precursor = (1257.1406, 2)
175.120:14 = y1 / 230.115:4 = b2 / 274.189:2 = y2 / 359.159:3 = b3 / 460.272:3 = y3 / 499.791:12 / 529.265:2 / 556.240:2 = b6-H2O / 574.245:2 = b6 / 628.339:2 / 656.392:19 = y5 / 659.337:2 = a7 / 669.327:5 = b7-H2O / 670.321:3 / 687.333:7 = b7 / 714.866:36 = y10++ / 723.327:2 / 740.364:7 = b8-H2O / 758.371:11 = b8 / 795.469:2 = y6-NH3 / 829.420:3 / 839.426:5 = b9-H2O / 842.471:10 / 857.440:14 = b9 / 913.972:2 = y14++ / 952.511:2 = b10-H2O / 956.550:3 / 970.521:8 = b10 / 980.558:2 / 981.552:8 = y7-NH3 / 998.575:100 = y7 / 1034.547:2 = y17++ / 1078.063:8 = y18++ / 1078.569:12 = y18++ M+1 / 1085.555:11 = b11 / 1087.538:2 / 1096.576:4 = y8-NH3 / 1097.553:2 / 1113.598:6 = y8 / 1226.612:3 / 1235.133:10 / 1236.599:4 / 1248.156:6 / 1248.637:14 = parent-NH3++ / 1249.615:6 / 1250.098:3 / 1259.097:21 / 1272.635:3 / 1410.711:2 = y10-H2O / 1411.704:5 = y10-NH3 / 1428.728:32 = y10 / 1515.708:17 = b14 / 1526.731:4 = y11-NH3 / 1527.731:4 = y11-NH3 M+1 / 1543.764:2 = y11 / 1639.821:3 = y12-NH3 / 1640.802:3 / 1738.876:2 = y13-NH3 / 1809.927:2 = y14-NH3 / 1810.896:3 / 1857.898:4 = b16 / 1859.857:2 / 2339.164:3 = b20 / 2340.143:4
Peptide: TQESAGLAVIDWEDWRPVWVR
Assignment confidence: 0.99
Runners-up: none in contention
PTMs: none
Calculated monoisotopic mass: 2512.2499 Da
Error: +6.7 ppm
Explained intensity: 78%
Cleavages seen: 15 of 20
Species: Homo sapiens
Residues the ladder does not order: T1-Q2, A5-G6, W12-E13, W15-R16, P17-V18

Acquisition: The sample material stems from Homo sapiens. The digest was prepared with trypsin. The fragmentation method was HCD.